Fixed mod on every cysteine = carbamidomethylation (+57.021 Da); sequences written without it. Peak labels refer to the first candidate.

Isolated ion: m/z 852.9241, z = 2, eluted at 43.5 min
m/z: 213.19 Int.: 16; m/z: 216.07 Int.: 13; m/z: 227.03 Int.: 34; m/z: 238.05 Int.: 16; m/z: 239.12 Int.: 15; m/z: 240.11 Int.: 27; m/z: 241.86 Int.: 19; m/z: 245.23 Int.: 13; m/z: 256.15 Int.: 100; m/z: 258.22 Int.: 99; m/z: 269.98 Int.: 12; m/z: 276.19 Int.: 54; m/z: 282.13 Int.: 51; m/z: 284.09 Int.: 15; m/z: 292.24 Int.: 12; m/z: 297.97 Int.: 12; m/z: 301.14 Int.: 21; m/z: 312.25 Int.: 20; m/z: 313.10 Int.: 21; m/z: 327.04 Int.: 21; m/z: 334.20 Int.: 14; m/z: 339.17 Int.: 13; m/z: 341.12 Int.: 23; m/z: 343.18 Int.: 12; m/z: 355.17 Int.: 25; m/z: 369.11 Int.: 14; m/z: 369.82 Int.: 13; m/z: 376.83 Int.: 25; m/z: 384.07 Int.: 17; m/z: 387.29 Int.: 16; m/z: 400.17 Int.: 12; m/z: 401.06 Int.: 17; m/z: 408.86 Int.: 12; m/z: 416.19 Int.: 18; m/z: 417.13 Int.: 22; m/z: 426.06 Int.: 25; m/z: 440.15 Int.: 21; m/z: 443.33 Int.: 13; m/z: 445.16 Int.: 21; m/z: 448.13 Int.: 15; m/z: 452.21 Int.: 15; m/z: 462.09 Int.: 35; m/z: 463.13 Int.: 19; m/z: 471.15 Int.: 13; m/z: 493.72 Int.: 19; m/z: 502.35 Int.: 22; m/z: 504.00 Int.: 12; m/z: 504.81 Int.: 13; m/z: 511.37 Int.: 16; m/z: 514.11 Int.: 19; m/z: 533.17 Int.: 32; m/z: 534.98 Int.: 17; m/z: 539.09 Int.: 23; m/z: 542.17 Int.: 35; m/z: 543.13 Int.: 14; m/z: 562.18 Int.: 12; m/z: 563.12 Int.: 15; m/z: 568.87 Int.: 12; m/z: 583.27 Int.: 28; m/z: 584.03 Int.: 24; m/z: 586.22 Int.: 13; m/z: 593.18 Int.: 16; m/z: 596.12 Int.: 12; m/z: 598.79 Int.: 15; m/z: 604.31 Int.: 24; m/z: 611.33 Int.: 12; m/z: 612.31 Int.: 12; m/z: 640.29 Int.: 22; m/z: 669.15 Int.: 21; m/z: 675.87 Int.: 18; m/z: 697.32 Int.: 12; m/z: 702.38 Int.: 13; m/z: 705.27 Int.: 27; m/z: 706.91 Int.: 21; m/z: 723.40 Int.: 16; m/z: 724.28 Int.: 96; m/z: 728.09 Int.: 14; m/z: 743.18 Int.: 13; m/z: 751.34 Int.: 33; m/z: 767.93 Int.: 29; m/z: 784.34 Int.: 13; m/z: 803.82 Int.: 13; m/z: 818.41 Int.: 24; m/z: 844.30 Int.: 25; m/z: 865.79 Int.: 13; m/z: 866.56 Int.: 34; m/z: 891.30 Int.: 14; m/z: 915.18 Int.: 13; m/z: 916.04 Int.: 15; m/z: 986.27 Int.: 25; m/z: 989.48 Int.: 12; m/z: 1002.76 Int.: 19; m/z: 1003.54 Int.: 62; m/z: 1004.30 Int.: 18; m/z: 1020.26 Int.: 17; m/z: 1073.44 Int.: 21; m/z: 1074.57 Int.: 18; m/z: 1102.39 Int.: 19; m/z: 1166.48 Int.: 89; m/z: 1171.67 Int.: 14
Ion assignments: 258.22 (b3); 724.28 (y12^2); 1166.48 (y9); 1003.54 (y8); 276.19 (y2); 462.09 (y3); 866.56 (y7); 751.34 (y6); 533.17 (y4); 240.11 (b3-18); 355.17 (b4); 426.06 (b5); 604.31 (y5); 539.09 (b6); 511.37 (a6); 702.38 (b7)
Interpretation: AVSPAIYHDFAAWEK
ID confidence: 0.99
Calculated monoisotopic mass: 1703.8308 Da
Precursor error: +1.7 ppm
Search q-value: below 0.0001
Protein: Polyketide synthase PksJ (pksJ, P40806)
Residues: 854-868
Species: Bacillus subtilis
Neutral mass: 1703.834 Da
Stretches of unproven order: A1-S3, E14-K15

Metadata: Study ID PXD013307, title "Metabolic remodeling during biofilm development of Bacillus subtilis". Species sampled: Bacillus subtilis subsp. subtilis NCIB 3610 = ATCC 6051 = DSM 10. Recorded for this sample: strain: NCIB 3610; material: pellicle biofilm cells; time: 28 h. Protein digestion was performed with trypsin. Fragmented by HCD. MS2 resolution: low (0.5 m/z tolerance).